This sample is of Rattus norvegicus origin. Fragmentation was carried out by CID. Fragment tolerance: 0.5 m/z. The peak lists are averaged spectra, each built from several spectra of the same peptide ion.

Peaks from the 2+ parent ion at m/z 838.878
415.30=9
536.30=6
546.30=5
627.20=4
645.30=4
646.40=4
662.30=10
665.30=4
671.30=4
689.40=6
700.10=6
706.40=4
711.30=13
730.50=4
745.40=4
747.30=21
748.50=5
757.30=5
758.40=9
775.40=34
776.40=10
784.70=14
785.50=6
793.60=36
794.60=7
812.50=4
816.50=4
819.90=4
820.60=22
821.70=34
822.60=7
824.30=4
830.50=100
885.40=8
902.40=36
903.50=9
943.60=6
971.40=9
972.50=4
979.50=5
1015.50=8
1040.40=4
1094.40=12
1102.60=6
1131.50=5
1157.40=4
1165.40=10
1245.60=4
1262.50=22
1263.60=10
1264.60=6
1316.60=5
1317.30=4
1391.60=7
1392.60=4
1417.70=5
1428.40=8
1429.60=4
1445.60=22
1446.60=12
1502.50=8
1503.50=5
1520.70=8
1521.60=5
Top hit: REEC(cam)SIPVC(cam)GQEGR (prob. 99%)
PTMs: carbamidomethylation on C4 and carbamidomethylation on C9 | Elemental formula: C65H109N23O25S2 | Cleavages seen: 10 of 13 | Protein match: Prothrombin (F2, P18292) | Location: 179-192 | Protein's organism: Rattus norvegicus
Annotated peaks:
546.30: y5
706.40: y6
902.40: y8
1015.50: y9
1102.60: y10
1262.50: y11
1391.60: y12
1520.70: y13
415.30: b3
662.30: b5
775.40: b6
971.40: b8
1131.50: b9
1316.60: b11
1445.60: b12
689.40: y6-NH3
885.40: y8-NH3
1245.60: y11-NH3
645.30: b5-NH3
757.30: b6-H2O
758.40: b6-NH3
1428.40: b12-NH3
747.30: a6
1417.70: a12
776.40: b6 13C
903.50: y8 13C
972.50: b8 13C
1263.60: y11 13C
1392.60: y12 13C
1429.60: b12-NH3 13C
1446.60: b12 13C
1521.60: y13 13C